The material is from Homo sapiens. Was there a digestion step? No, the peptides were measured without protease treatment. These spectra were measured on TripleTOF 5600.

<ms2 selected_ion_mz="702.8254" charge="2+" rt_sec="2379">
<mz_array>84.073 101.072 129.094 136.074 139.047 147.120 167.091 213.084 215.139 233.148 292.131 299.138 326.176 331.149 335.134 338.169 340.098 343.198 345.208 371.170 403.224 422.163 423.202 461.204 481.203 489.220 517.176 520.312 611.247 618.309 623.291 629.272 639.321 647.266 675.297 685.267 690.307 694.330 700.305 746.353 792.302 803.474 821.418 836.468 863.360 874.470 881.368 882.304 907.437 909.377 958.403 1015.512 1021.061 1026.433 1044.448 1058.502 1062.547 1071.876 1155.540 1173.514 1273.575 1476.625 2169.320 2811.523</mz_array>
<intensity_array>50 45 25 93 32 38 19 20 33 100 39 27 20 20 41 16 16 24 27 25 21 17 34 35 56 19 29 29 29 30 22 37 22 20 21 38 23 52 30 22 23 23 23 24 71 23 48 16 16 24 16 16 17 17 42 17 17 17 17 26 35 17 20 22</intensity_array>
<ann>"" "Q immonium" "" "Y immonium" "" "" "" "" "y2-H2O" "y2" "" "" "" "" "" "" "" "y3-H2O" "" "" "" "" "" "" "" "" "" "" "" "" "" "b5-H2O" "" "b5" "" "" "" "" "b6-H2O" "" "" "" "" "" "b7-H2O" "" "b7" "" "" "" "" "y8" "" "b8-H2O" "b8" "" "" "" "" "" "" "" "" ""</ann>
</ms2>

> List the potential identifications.
EEMKEAYYQTL [near certain, 99%]